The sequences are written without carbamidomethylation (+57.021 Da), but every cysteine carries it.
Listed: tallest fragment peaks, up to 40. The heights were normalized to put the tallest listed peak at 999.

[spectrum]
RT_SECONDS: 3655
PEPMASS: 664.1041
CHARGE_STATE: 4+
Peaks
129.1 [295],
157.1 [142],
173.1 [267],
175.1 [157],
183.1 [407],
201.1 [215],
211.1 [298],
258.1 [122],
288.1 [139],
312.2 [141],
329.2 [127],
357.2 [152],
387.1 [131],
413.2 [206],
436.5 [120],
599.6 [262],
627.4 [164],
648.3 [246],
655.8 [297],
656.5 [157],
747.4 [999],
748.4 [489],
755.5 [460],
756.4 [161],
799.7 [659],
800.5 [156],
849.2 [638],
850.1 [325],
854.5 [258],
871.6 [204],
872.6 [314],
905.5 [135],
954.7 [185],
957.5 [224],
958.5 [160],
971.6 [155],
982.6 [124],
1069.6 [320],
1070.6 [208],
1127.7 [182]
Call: KFEDAGVPIVGDDIKSQVGATITHR
Reliability: very strong, 99%
Molecular formula: C116H189N33O38; Calculated mass: 2652.3871 Da; Mass error: +0.1 ppm; Share of listed intensity explained: 64%; Source protein: Inositol-3-phosphate synthase (ino1, A0R7G6); Taxon: Mycolicibacterium smegmatis; Stretches of unproven order: K1-G6, G11-D13, G19-A20, T21-I22
Annotation: 157.1 y1-H2O or y2^2, 175.1 y1, 258.1 b2-H2O, 312.2 y2, 387.1 b3-H2O, 413.2 y3, 599.6 y11^2, 627.4 y5, 648.3 b6, 655.8 y12^2, 747.4 b7, 748.4 b7+i, 755.5 y7, 756.4 y7+i, 799.7 y15^2, 849.2 y16^2, 854.5 y8, 905.5 y17^2, 957.5 b9, 958.5 b9+i, 982.6 y9, 1069.6 y10, 1070.6 y10+i

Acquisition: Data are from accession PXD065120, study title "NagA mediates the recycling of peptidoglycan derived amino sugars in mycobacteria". Sample origin: Mycolicibacterium smegmatis. Sample details: material: whole cells; medium: Middlebrook 7H9; time: mid-exponential phase (OD600 0.8); genotype: wild type. Digestion: trypsin. Spectra were acquired on Orbitrap Fusion. Fragment m/z values are accurate only to about 0.5.